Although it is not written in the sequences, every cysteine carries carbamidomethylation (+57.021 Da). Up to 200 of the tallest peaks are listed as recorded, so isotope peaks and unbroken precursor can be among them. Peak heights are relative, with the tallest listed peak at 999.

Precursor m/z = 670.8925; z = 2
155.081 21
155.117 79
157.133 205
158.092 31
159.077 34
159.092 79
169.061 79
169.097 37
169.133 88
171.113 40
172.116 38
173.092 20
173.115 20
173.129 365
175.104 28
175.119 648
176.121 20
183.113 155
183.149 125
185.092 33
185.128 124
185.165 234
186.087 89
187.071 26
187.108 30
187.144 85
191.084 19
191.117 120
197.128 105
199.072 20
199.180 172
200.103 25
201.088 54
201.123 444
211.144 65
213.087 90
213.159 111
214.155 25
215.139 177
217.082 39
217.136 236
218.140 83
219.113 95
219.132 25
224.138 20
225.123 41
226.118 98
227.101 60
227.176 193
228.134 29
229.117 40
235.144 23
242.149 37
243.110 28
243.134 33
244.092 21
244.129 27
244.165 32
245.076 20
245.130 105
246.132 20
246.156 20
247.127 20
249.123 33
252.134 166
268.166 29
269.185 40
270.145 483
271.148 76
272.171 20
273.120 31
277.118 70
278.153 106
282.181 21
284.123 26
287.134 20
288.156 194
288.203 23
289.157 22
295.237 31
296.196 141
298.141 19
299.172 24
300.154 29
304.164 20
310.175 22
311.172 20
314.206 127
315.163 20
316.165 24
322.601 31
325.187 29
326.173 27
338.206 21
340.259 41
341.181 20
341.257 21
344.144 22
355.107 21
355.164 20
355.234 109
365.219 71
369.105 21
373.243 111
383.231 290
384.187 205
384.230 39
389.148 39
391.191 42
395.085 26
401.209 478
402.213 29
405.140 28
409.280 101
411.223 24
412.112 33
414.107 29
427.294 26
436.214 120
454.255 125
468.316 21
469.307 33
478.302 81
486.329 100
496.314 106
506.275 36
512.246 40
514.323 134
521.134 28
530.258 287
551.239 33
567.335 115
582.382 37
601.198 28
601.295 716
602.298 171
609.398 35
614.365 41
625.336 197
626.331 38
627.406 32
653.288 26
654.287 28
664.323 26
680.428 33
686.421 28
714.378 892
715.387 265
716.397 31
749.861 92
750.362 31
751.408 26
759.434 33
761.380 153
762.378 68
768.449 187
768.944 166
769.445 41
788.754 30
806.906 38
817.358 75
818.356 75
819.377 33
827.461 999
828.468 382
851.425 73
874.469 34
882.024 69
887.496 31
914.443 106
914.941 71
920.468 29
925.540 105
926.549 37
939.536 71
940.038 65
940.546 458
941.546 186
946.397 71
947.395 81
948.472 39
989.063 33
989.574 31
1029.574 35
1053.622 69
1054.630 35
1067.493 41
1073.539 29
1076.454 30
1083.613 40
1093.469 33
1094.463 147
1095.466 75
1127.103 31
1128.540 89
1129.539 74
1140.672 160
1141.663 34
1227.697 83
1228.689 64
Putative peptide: LSSLLLLAEPER 0.99
PTMs: none
Chemical formula: C60H105N15O19
Precursor error: -0.5 ppm
Matched intensity: 54%
Cleavages seen: 11 of 11
Protein's organism: Ruegeria pomeroyi
Measured neutral mass: 1339.770 Da
Order taken from the database: none
Peaks accounted for: 157.133 [LA-28 internal], 158.092 [y1-17], 173.092 [AE-28 internal], 173.129 [a2], 175.119 [y1], 176.121 [y1 13C], 183.113 [b2-18], 185.128 [LA internal], 199.180 [LL-28 internal], 201.088 [AE internal], 201.123 [b2], 227.101 [EP internal], 227.176 [LL internal], 270.145 [b3-18], 271.148 [b3-18 13C], 287.134 [y2-17], 288.156 [b3], 289.157 [b3 13C], 296.196 [SLL-18 internal], 298.141 [AEP internal], 304.164 [y2], 314.206 [SLL internal], 340.259 [LLL internal], 383.231 [b4-18], 384.187 [y3-17], 401.209 [y3], 402.213 [y3 13C], 411.223 [LAEP internal], 427.294 [SLLL internal], 486.329 [a5], 496.314 [b5-18], 512.246 [y4-18], 514.323 [b5], 530.258 [y4], 601.295 [y5], 602.298 [y5 13C], 609.398 [b6-18], 627.406 [b6], 714.378 [y6], 715.387 [y6 13C], 716.397 [y6 13C2], 827.461 [y7], 828.468 [y7 13C], 940.546 [y8], 941.546 [y8 13C], 1053.622 [y9], 1054.630 [y9 13C], 1140.672 [y10], 1227.697 [y11]

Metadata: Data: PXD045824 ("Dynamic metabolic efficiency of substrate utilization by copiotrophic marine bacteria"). The study's record names Alteromonas macleodii and Ruegeria pomeroyi DSS-3. Sample details: strain: DSS-3; material: cells; medium: acetate. Digestion protease: trypsin. Data acquired on Orbitrap Fusion.